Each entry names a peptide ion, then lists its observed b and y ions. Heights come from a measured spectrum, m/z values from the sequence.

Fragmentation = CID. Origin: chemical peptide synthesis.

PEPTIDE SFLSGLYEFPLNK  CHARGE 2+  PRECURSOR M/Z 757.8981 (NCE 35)
  235.108 6% "b2"
  261.156 6% "y2"
  348.192 6% "b3"
  374.205 3% "y6 2+"
  374.240 3% "y3"
  435.224 7% "b4"
  471.293 100% "y4"
  492.245 5% "b5"
  512.279 1% "y8 2+"
  584.306 2% "y10 2+"
  605.329 28% "b6"
  618.361 56% "y5"
  640.848 35% "y11 2+"
  714.382 2% "y12 2+"
  747.404 41% "y6"
  768.393 6% "b7"
  897.435 30% "b8"
  910.467 89% "y7"
  1023.551 15% "y8"
  1044.504 57% "b9"
  1080.572 32% "y9"
  1141.556 2% "b10"
  1167.604 39% "y10"
  1254.641 7% "b11"
  1280.688 9% "y11"
  1368.683 11% "b12"

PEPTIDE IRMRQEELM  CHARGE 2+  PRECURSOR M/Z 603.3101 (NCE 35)
  263.142 8% "y2"
  270.192 9% "b2"
  279.171 6% "b4 2+"
  343.200 9% "b5 2+"
  392.185 3% "y3"
  401.233 2% "b3"
  403.197 2% "y6 2+"
  407.721 52% "b6 2+"
  468.717 1% "y7 2+"
  472.243 100% "b7 2+"
  521.228 9% "y4"
  528.785 41% "b8 2+"
  546.768 11% "y8 2+"
  557.334 13% "b4"
  649.286 2% "y5"
  685.393 3% "b5"
  805.387 4% "y6"
  814.435 3% "b6"
  936.428 22% "y7"
  943.478 1% "b7"

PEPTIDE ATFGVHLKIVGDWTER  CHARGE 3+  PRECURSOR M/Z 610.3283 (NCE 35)
  173.092 1% "b2"
  175.119 1% "y1"
  203.108 1% "y3 2+"
  296.148 1% "y4 2+"
  304.162 3% "y2"
  307.158 1% "b6 2+"
  320.160 1% "b3"
  377.182 4% "b4"
  382.172 1% "y6 2+"
  405.209 6% "y3"
  427.748 3% "b8 2+"
  431.706 3% "y7 2+"
  476.250 4% "b5"
  484.290 13% "b9 2+"
  488.248 4% "y8 2+"
  533.824 24% "b10 2+"
  552.296 10% "y9 2+"
  562.335 12% "b11 2+"
  591.289 31% "y4"
  608.838 1% "y10 2+"
  613.309 1% "b6"
  619.848 8% "b12 2+"
  677.367 30% "y11 2+"
  706.315 13% "y5"
  726.902 19% "y12 2+"
  755.412 44% "y13 2+"
  763.337 51% "y6"
  763.412 51% "b14 2+"
  827.933 3% "b15 2+"
  828.946 100% "y14 2+"
  854.488 7% "b8"
  862.405 18% "y7"
  879.470 3% "y15 2+"
  967.572 4% "b9"
  975.489 7% "y8"
  1066.641 2% "b10"
  1103.584 2% "y9"
  1123.662 1% "b11"
  1216.668 1% "y10"
  1238.689 1% "b12"
  1353.727 1% "y11"

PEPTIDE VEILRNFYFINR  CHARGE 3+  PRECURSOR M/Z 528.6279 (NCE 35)
  175.119 1% "y1"
  229.118 19% "b2"
  275.161 4% "y4 2+"
  289.162 4% "y2"
  306.197 1% "b5 2+"
  342.202 3% "b3"
  356.692 2% "y5 2+"
  363.219 1% "b6 2+"
  402.246 17% "y3"
  430.227 1% "y6 2+"
  436.753 7% "b7 2+"
  455.286 2% "b4"
  487.248 1% "y7 2+"
  518.285 21% "b8 2+"
  549.314 42% "y4"
  565.299 7% "y8 2+"
  591.819 7% "b9 2+"
  611.388 1% "b5"
  621.841 19% "y9 2+"
  648.361 1% "b10 2+"
  678.383 100% "y10 2+"
  705.382 1% "b11 2+"
  712.378 16% "y5"
  725.430 1% "b6"
  742.904 11% "y11 2+"
  859.446 1% "y6"
  872.499 5% "b7"
  973.489 1% "y7"
  1035.562 3% "b8"
  1182.631 1% "b9"

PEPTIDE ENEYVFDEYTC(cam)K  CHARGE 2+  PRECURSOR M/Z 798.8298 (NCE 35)
  244.093 1% "b2"
  307.143 3% "y2"
  373.135 3% "b3"
  408.166 9% "y6 2+"
  408.191 9% "y3"
  481.700 1% "y7 2+"
  531.234 1% "y8 2+"
  536.199 3% "b4"
  571.254 12% "y4"
  612.766 2% "y9 2+"
  635.267 15% "b5"
  677.287 1% "y10 2+"
  700.297 10% "y5"
  734.308 1% "y11 2+"
  782.336 5% "b6"
  815.324 32% "y6"
  897.362 3% "b7"
  962.392 100% "y7"
  1026.405 3% "b8"
  1061.461 34% "y8"
  1189.468 4% "b9"
  1224.524 15% "y9"
  1290.516 2% "b10"
  1353.567 5% "y10"
  1450.547 2% "b11"
  1467.610 1% "y11"

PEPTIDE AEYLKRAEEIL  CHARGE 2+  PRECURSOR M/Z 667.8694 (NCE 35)
  201.087 5% "b2"
  245.186 3% "y2"
  303.168 1% "b5 2+"
  364.150 26% "b3"
  374.229 1% "y3"
  381.219 2% "b6 2+"
  416.737 2% "b7 2+"
  429.756 1% "y7 2+"
  477.234 6% "b4"
  481.259 7% "b8 2+"
  486.298 5% "y8 2+"
  545.780 35% "b9 2+"
  567.830 57% "y9 2+"
  574.308 1% "y5"
  602.322 100% "b10 2+"
  605.329 2% "b5"
  632.351 7% "y10 2+"
  730.409 23% "y6"
  761.430 12% "b6"
  832.468 6% "b7"
  858.504 25% "y7"
  961.510 17% "b8"
  971.588 12% "y8"
  1090.553 13% "b9"
  1134.652 7% "y9"
  1203.637 2% "b10"
  1263.694 1% "y10"

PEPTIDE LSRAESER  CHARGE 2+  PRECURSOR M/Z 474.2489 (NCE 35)
  175.119 51% "y1"
  201.123 6% "b2"
  279.156 1% "b5 2+"
  296.140 1% "y5 2+"
  304.162 4% "y2"
  322.672 3% "b6 2+"
  357.224 21% "b3"
  374.191 17% "y6 2+"
  387.193 2% "b7 2+"
  391.194 57% "y3"
  417.707 13% "y7 2+"
  428.262 8% "b4"
  520.236 12% "y4"
  557.304 60% "b5"
  591.273 50% "y5"
  644.336 10% "b6"
  747.374 1% "y6"
  773.379 100% "b7"
  834.406 1% "y7"

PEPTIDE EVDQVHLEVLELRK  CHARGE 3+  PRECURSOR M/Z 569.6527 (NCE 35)
  229.118 3% "b2"
  273.174 2% "y4 2+"
  303.214 3% "y2"
  329.716 13% "y5 2+"
  344.145 2% "b3"
  354.669 1% "b6 2+"
  379.250 20% "y6 2+"
  411.211 1% "b7 2+"
  416.298 20% "y3"
  443.771 6% "y7 2+"
  472.204 1% "b4"
  500.314 1% "y8 2+"
  525.267 8% "b9 2+"
  545.341 38% "y4"
  568.843 15% "y9 2+"
  571.272 1% "b5"
  581.809 1% "b10 2+"
  618.377 45% "y10 2+"
  646.330 1% "b11 2+"
  658.425 27% "y5"
  682.406 15% "y11 2+"
  702.872 1% "b12 2+"
  708.331 1% "b6"
  739.920 100% "y12 2+"
  757.493 11% "y6"
  780.923 13% "b13 2+"
  789.454 2% "y13 2+"
  821.415 1% "b7"
  886.536 9% "y7"
  950.458 1% "b8"
  999.620 3% "y8"
  1049.526 1% "b9"
  1136.679 1% "y9"
  1162.610 1% "b10"
  1235.747 1% "y10"
  1291.653 1% "b11"
  1363.806 1% "y11"

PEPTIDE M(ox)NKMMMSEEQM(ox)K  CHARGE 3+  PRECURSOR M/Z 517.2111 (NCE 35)
  147.113 2% "y1"
  261.114 4% "b4 2+"
  262.086 8% "b2"
  276.128 9% "y4 2+"
  294.148 9% "y2"
  326.634 14% "b5 2+"
  340.650 5% "y5 2+"
  384.166 70% "y6 2+"
  390.181 8% "b3"
  392.155 42% "b6 2+"
  422.207 34% "y3"
  435.671 30% "b7 2+"
  449.686 35% "y7 2+"
  500.192 100% "b8 2+"
  521.221 5% "b4"
  551.249 73% "y4"
  564.713 29% "b9 2+"
  580.726 5% "y9 2+"
  628.743 15% "b10 2+"
  644.774 40% "y10 2+"
  652.262 64% "b5"
  680.292 50% "y5"
  702.260 47% "b11 2+"
  767.324 97% "y6"
  783.302 42% "b6"
  870.334 11% "b7"
  898.365 17% "y7"
  999.377 3% "b8"
  1029.405 1% "y8"